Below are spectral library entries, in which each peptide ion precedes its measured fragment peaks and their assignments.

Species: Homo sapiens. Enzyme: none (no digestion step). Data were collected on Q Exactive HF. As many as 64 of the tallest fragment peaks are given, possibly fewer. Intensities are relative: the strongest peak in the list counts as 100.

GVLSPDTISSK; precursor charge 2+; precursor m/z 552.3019
84.045 8
84.081 23 imm K-NH3
86.097 100 imm L/I
87.335 4
101.071 10
102.055 6
110.072 7
116.071 8
120.081 14
122.081 7
129.102 83 a2+
132.102 6
136.076 20
156.077 11
157.097 24 b2+
157.133 7
159.113 8
173.128 12 int. LS-CO
185.128 7
187.144 5
189.087 6
199.146 4
201.123 16 int. LS
229.119 5
270.180 14 b3+
289.138 4
314.134 4 int. PDT
321.175 7 y3+
371.500 4
374.197 28 y7++
378.849 4
387.062 4
408.554 6
422.148 5
427.150 5
472.772 10
483.060 5
535.080 10
535.305 8 y5+
557.317 5
570.737 7
682.390 8
747.386 45 y7+
756.335 5
757.354 9
834.423 30 y8+
835.408 8
913.466 5
947.489 13 y9+
1112.453 6
Posterior probability: 99%

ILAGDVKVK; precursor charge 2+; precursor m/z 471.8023
69.070 2
70.062 2
70.066 30
71.463 5
72.077 1
72.081 16 imm V
74.061 2
84.045 3
84.081 11 imm K-NH3
86.097 100 imm L/I
87.056 3
88.040 1 imm D
101.071 2 int. AG-CO
101.107 1 imm K
102.055 3
104.053 2
110.071 1
120.081 6
129.066 1 int. AG
129.102 27 y1-H2O+
130.086 3 y1-NH3+
136.075 4
143.118 5
147.113 5 y1+
157.134 3 int. LA-CO
159.113 4
171.113 1
173.128 2
183.149 2
185.128 3 int. LA
185.165 5
187.108 2
189.584 1
199.180 56 a2+
227.175 20 b2+
228.173 2
243.108 3
244.093 6 int. AGD
246.182 4 y2+
289.139 4
315.165 7
343.161 9 int. AGDV
345.043 3
345.539 1
358.719 4 y7++
374.276 4 y3+
408.554 1
409.563 2
410.065 2
415.260 3 y8++
422.156 1
452.595 1
452.818 1
499.284 2
570.324 10
619.326 2
620.827 1
645.391 10 y6+
652.546 1
676.398 1
683.391 1
716.429 44 y7+
731.389 2
829.510 9 y8+
Posterior probability: 99%